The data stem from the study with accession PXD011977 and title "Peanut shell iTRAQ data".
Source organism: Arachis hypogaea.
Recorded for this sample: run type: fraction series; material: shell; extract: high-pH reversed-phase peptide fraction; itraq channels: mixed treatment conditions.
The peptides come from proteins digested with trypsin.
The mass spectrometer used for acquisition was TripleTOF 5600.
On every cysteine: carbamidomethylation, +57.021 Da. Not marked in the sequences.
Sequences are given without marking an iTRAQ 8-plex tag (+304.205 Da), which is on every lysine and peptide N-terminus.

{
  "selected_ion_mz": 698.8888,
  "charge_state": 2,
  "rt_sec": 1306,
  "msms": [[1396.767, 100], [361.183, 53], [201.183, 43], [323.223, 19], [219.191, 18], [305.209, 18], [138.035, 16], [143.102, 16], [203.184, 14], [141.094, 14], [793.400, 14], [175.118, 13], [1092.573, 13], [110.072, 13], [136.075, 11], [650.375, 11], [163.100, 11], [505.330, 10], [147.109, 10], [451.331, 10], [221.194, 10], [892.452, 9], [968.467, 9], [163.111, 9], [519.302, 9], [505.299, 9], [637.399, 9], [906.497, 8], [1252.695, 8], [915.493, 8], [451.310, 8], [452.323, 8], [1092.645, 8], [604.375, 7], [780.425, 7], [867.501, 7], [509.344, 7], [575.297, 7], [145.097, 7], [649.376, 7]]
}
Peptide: SLVFAVN(deam)GER
Chance of being right: 0.55
Precursor neutral mass: 1395.763 Da
Fragment matches: y1 175.118; y3 361.183; b2 505.330; y8 892.452; precursor 1396.767